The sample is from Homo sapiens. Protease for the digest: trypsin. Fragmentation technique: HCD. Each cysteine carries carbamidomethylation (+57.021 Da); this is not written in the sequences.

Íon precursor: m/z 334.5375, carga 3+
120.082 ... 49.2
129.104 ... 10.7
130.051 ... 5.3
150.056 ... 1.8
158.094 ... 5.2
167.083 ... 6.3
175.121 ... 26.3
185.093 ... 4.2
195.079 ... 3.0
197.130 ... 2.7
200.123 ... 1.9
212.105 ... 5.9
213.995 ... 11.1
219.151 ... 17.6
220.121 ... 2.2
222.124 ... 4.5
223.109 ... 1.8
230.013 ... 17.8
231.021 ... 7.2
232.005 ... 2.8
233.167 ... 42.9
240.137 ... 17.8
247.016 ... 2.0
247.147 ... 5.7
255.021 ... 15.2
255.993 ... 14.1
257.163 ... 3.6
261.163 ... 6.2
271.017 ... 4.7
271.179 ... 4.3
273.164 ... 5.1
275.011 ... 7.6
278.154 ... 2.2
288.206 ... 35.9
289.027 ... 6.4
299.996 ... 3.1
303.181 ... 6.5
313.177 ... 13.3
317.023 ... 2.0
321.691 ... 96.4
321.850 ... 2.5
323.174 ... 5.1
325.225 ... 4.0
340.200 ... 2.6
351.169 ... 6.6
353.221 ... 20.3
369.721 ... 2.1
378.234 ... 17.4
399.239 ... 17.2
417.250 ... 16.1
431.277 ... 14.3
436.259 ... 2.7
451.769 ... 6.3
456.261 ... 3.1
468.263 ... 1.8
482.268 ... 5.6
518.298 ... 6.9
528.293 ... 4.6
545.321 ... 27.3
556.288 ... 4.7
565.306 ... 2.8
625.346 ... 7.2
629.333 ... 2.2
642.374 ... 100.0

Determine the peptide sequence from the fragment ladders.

Taking the precursor at m/z 334.5375 with its charge of 3+, we get a neutral mass of 1000.591 Da.

y ladder from the C-terminus, baseline water + proton = 19.018:
y1 175.121: +156.103 = R
y2 303.181: +128.060 = Q
y3 431.277: +128.096 = K
y4 545.321: +114.044 = N
y5 642.374: +97.053 = P
Final y -> MH+: 359.22 = a stretch that the mass alone does not identify

Sequence with mass gaps: [359.22 Da]PNKQR.

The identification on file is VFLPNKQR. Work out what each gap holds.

359.22 = VFL (calculated 359.221)
Peptide mass: 1000.582 Da (calculated).

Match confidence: confident, 99%
Matched peaks: imm F 120.08, y1-NH3 158.09, y1 175.12, internal PN 212.11, a2 219.15, internal FL-CO 233.17, b2 247.15, internal KQ 257.16, internal FL 261.16, y4²⁺ 273.16, y2 303.18, y5-NH3²⁺ 313.18, y5²⁺ 321.69, internal PNK 340.20, y6-NH3²⁺ 369.72, y6²⁺ 378.23, y3 431.28, y7²⁺ 451.77, internal PNKQ 468.26, y4-NH3 528.29, y4 545.32, y5-NH3 625.35, y5 642.37